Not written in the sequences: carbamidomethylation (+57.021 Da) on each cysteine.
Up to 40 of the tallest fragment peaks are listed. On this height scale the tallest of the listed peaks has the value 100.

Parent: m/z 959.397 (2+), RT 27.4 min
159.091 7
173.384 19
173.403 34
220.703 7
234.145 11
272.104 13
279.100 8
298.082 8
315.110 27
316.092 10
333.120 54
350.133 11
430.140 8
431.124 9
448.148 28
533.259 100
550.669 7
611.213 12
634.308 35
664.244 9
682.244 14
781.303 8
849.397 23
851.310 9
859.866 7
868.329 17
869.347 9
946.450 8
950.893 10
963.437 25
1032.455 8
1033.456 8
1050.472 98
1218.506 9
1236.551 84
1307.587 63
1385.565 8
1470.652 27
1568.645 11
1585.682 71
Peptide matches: {"NW(+31.99)DYAWSNSQTPSDSK": "90%"}
Mods: dioxidation on W2; Share of listed intensity explained: 85%; Bonds covered: 10 of 15; Source protein: Putative ABC transporter-binding protein (FEAC_27220, A0A0D8FQH5); Residues: 288-303; Observed mass: 1916.779 Da; Order not fixed by the main ion series: N1-W2, S9-Q10, P12-D14, S15-K16
Identified fragments: 159.091 [imm. W] | 234.145 [y2+] | 279.100 [internal-DY] | 315.110 [b2-H2O+] | 316.092 [b2-NH3+] | 333.120 [b2+] | 350.133 [internal-DYA] | 430.140 [b3-H2O+] | 431.124 [b3-NH3+] | 448.148 [b3+] | 533.259 [y5+] | 611.213 [b4+] | 634.308 [y6+] | 664.244 [b5-H2O+] | 682.244 [b5+] | 849.397 [y8+] | 851.310 [b6-NH3+] | 868.329 [b6+] | 950.893 [precursor-NH3++] | 963.437 [y9+] | 1032.455 [y10-H2O+] | 1033.456 [y10-NH3+] | 1050.472 [y10+] | 1236.551 [y11+] | 1307.587 [y12+] | 1470.652 [y13+] | 1568.645 [y14-NH3+] | 1585.682 [y14+]

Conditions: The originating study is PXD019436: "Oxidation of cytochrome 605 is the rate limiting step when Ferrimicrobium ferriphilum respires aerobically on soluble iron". Source species: Ferrimicrobium acidiphilum DSM 19497. The sample: run type: fraction series; strain: DSM 19497; material: cells; fraction: basic reverse phase fraction 05. For digestion, trypsin was used. Tandem mass spectra were obtained on Orbitrap Fusion by means of HCD fragmentation.